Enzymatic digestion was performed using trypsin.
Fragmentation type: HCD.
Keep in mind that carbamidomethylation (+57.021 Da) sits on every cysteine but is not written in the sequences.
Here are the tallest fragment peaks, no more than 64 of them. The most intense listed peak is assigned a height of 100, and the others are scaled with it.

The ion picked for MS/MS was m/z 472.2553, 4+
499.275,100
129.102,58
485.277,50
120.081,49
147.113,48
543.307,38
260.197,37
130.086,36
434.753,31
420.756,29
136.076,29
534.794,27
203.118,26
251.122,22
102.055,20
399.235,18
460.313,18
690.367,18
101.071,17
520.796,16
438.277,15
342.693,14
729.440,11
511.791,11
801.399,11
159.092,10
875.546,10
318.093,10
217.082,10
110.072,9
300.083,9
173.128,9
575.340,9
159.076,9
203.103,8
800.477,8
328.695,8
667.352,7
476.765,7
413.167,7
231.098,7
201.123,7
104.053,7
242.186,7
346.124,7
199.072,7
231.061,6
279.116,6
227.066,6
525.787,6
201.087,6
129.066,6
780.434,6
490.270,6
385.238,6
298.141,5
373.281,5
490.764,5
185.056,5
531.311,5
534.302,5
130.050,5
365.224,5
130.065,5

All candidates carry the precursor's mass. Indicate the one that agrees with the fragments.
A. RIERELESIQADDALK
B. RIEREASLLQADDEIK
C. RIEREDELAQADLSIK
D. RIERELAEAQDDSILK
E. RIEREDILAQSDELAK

Option D, RIERELAEAQDDSILK. The b and y ions that match come to 4 for A, 4 for B, 6 for C, 11 for D and 3 for E.

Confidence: high, 99%
Interpreted peaks: y1 147.11; y2 260.20; y3 373.28; y4 460.31; y5 575.34; y6 690.37; b3 399.24; b5 2+ 342.69; b7 2+ 434.75; b8 2+ 499.28; b9 2+ 534.79; y1-H2O 129.10; y1-NH3 130.09; y2-H2O 242.19; y7-NH3 801.40; b5-NH3 667.35; b6-NH3 780.43; b8-H2O 2+ 490.27; b8-NH3 2+ 490.76; b9-H2O 2+ 525.79; internal-DDS-H2O 300.08; internal-DDS 318.09; Imm-Q 101.07; Imm-E 102.06